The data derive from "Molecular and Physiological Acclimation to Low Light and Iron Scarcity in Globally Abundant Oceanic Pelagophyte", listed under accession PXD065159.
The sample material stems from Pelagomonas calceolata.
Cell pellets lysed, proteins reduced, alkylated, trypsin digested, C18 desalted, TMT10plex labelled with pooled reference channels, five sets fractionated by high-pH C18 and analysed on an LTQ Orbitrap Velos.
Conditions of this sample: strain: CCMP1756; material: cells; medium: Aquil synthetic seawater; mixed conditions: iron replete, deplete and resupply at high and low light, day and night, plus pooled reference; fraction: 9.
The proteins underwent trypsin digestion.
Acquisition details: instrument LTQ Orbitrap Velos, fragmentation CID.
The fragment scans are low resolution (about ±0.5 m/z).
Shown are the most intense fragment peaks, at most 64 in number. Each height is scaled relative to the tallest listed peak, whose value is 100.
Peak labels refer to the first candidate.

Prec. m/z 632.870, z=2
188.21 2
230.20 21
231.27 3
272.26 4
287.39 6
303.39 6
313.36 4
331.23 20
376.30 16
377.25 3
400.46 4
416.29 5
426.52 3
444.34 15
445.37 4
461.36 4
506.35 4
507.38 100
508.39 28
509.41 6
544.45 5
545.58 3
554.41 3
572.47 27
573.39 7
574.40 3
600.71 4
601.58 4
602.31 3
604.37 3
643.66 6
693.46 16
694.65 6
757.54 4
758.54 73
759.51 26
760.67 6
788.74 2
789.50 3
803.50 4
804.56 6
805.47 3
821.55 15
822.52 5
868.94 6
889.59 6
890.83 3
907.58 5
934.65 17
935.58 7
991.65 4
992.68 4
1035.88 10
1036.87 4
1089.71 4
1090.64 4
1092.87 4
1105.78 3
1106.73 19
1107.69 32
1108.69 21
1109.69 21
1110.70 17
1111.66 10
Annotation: 507.38 -> y2+ | 758.54 -> b5+ | 508.39 -> y2+ iso1 | 572.47 -> b3+ | 759.51 -> b5+ iso1 | 331.23 -> b1+ | 934.65 -> y6+ | 376.30 -> y1+ | 693.46 -> y4+ | 444.34 -> b2+ | 821.55 -> y5+ | 935.58 -> y6+ iso1 | 573.39 -> b3+ iso1 | 804.56 -> y5-NH3+ | 889.59 -> b6+ | 694.65 -> y4+ iso1 | 303.39 -> a1+ | 544.45 -> a3+ | 822.52 -> y5+ iso1 | 803.50 -> y5-H2O+ | 445.37 -> b2+ iso1 | 805.47 -> y5-NH3+ iso1 | 604.37 -> y3-H2O+ | 554.41 -> b3-H2O+ | 377.25 -> y1+ iso1 | 426.52 -> b2-H2O+
Top candidate: [+229.1629]-TLQADMK[+229.1629], confident
Modified residues: a TMT 6/10/11-plex tag on the N-terminus and a TMT 6/10/11-plex tag on K7 | Formula: C49[13C]8H99N11[15N]2O16S | Monoisotopic mass: 1263.7263 Da | Intensity explained: 61% | Protein match: Nucleoid-associated protein (PCAL00307_LOCUS22008, A0A7S4A7U3) | Location: 156-162 | Taxon: Pelagomonas calceolata | Observed mass: 1263.725 Da | Order not fixed by the main ion series: A4-D5